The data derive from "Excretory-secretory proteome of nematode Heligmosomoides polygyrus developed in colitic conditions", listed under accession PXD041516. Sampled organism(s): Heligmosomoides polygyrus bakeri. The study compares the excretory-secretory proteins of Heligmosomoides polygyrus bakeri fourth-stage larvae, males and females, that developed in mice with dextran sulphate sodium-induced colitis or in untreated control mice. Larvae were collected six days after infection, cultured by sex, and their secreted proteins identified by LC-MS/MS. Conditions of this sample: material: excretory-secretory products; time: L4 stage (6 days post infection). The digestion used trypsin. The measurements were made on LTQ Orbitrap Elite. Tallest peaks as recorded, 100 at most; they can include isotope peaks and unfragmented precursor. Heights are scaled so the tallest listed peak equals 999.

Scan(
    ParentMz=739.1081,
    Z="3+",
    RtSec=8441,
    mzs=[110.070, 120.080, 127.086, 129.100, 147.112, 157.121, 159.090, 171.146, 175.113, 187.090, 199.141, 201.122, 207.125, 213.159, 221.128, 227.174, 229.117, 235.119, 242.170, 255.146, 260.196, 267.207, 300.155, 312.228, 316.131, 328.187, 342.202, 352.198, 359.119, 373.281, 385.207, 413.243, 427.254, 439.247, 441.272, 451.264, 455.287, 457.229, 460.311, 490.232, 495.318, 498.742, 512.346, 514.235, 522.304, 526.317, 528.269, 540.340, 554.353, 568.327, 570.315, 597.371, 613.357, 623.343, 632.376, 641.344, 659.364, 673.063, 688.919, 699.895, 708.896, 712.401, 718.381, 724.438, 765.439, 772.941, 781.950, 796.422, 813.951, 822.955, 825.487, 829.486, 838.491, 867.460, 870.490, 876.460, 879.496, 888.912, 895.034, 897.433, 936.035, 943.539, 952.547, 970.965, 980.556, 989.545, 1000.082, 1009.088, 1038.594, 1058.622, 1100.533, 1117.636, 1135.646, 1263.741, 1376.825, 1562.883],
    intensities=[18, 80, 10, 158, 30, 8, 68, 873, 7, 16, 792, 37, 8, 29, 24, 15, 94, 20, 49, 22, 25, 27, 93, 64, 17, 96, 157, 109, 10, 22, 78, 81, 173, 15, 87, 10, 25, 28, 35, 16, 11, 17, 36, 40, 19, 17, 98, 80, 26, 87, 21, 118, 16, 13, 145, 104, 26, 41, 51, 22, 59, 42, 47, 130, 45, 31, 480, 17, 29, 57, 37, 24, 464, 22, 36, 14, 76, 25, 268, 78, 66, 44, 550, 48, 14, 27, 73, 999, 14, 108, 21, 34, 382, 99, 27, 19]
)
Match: VVLDLIDAIKPNVIDHSLIK
Match confidence: firm, 99%
PTMs: none
Elemental formula: C102H175N25O29
Calculated mass: 2214.2988 Da
Precursor error: +1.7 ppm
Share of listed intensity explained: 72%
Backbone bonds with an ion: 18 of 19
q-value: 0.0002
From protein: Calponin-homology (CH) domain-containing protein (HPBE_LOCUS20798, A0A3P8B709)
Organism: Heligmosomoides polygyrus
Residues whose order the peaks leave open: N12-V13
Labelled peaks: imm(H) 110.070 | y1-H2O 129.100 | y1 147.112 | b2 199.141 | SL internal 201.122 | VL internal 213.159 | LI internal 227.174 | LD internal 229.117 | y2 260.196 | IDA internal 300.155 | b3 312.228 | VLD internal 328.187 | LDL internal 342.202 | y3 373.281 | y7++ 413.243 | b4 427.254 | VLDL internal 441.272 | HSLI internal 451.264 | LDLI internal 455.287 | DLID internal 457.229 | y4 460.311 | a5 512.346 | b5 540.340 | y10++ 568.327 | y5 597.371 | y11++ 632.376 | y18+++ 673.063 | y12++ 688.919 | y6 712.401 | y13++ 724.438 | y14-H2O++ 772.941 | y14++ 781.950 | y7 825.487 | y15-H2O++ 829.486 | y15++ 838.491 | y16++ 895.034 | y17-H2O++ 943.539 | y17++ 952.547 | y18-H2O++ 1000.082 | y18++ 1009.088 | y9 1038.594 | y19++ 1058.622 | y10-H2O 1117.636 | y10 1135.646 | y11 1263.741 | y12 1376.825 | y14 1562.883